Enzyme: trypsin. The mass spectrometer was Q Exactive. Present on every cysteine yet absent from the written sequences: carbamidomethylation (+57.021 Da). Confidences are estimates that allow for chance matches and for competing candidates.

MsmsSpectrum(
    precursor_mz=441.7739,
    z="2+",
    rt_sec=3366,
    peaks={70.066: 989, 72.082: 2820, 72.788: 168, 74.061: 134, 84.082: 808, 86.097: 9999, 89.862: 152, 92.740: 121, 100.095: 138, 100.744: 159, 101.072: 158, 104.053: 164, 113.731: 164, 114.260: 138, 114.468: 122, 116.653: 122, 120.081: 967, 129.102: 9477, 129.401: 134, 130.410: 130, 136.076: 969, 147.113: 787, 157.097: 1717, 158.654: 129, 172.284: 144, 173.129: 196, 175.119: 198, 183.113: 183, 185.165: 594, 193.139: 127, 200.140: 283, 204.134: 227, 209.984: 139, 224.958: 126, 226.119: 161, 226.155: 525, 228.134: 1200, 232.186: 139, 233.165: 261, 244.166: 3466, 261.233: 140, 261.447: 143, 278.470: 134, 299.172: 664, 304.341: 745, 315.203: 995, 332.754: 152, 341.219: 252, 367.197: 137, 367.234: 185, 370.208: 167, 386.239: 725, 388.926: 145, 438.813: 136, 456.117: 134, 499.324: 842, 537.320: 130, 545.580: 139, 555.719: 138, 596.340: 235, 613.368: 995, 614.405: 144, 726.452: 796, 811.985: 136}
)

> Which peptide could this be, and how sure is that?
GVLNLAAPK (99%)

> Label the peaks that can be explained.
Imm-P (70.066), Imm-V (72.082), Imm-K-NH3 (84.082), Imm-L/I (86.097), a2 (129.102), y1 (147.113), b2 (157.097), internal LN-CO (200.140), y2-H2O (226.155), internal LN (228.134), y2 (244.166), internal NLA (299.172), y3 (315.203), internal LNL (341.219), b4-NH3 (367.197), internal NLAA (370.208), y4 (386.239), y5 (499.324), y6-NH3 (596.340), y6 (613.368), y7 (726.452)

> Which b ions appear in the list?
b2.

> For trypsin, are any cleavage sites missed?
Zero.

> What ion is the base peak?
m/z 86.097 is Imm-L/I: the immonium ion of leucine or isoleucine.